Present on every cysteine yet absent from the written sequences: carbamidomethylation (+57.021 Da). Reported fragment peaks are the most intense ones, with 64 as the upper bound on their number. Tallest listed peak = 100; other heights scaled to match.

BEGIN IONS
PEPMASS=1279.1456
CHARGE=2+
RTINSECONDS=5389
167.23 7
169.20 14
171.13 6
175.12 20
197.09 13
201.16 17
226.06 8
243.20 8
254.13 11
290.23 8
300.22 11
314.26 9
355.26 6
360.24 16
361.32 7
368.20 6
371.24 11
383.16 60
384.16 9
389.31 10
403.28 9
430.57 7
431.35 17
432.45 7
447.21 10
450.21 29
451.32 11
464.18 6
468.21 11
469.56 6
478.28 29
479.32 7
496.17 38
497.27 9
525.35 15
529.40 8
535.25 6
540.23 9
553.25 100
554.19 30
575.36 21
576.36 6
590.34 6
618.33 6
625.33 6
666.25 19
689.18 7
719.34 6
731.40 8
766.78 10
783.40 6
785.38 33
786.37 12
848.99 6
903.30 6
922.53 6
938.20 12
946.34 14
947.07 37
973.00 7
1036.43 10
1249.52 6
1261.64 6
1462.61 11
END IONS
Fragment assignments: 175.12 y1; 290.23 y2; 389.31 y3; 575.36 y4; 785.38 y6; 922.53 y7; 1036.43 y8; 1249.52 y10; 731.40 y12^2; 766.78 y13^2; 946.34 y16^2; 254.13 b3; 383.16 b4; 496.17 b5; 553.25 b6; 666.25 b7; 371.24 y3-H2O; 478.28 b5-H2O; 535.25 b6-H2O; 226.06 a3; 355.26 a4; 468.21 a5; 525.35 a6; 384.16 b4 isotope; 497.27 b5 isotope; 554.19 b6 isotope; 576.36 y4 isotope; 786.37 y6 isotope
Ranking: {"[-17.0265]-QAAELGIPVYAPDNVNHPIWVDR": 0.99}
Modified residues: cyclisation to pyroglutamate on the N-terminus
Monoisotopic mass: 2556.2761 Da
Error: +0.2 ppm
Share of listed intensity explained: 59%
Cleavages seen: 15 of 22
Observed mass: 2556.277 Da
Order not shown by the fragments: Q1-A3, P8-Y10, P12-D13, N14-V15, P18-I19

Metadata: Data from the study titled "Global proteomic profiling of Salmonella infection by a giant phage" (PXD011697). The sample: organism: Salmonella enterica serovar Typhimurium; material: cells; medium: M9CA medium with glucose. The sample was digested using trypsin. The mass spectrometer was Orbitrap Fusion Lumos. Fragment masses are of low resolution, good to about 0.5 m/z.